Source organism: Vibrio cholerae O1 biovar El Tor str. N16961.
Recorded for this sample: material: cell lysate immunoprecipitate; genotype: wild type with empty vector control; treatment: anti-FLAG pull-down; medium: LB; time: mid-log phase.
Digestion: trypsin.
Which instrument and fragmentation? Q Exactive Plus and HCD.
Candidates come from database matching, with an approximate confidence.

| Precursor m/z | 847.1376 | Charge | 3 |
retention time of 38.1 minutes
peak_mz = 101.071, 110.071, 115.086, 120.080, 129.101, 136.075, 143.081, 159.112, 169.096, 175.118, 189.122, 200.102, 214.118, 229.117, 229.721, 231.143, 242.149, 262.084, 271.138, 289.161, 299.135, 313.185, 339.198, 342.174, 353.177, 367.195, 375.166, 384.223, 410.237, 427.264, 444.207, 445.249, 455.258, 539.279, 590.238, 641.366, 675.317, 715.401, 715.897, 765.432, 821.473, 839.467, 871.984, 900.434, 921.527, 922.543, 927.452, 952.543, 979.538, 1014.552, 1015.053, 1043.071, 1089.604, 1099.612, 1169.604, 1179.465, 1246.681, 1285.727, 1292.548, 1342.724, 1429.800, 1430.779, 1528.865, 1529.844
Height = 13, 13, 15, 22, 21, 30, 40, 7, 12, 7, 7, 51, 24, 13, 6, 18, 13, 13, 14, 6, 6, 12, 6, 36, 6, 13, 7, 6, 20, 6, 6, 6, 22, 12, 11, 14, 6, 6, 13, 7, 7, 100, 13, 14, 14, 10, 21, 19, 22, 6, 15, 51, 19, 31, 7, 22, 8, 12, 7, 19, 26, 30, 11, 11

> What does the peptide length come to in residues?
Residues: 26.

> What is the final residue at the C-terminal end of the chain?
The residue is arginine (R).

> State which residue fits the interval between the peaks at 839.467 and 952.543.
Delta = 113.076; match: leucine or isoleucine (L/I) (residue mass 113.084).

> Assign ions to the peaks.
175.118 = y1, 289.161 = y2, 445.249 = y4, 641.366 = y6, 839.467 = y8, 952.543 = y9, 1089.604 = y10, 1285.727 = y12, 1429.800 = y14, 715.401 = y14++, 1528.865 = y15, 821.473 = y16++, 871.984 = y17++, 921.527 = y18++, 1014.552 = y20++, 1043.071 = y21++, 1099.612 = y22++, 143.081 = b2, 214.118 = b3, 342.174 = b4, 455.258 = b5, 115.086 = a2, 427.264 = a5, 200.102 = internal-AQ, 242.149 = internal-QL, 271.138 = internal-AAQ, 313.185 = internal-AQL, 384.223 = internal-AAQL, 101.071 = imm(Q), 110.071 = imm(H), 1015.053 = y20++ 13C

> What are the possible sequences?
AAAQLGADVTLVSGPVHLPTPVGVNR
ID confidence: 99%
Alternatives: n/a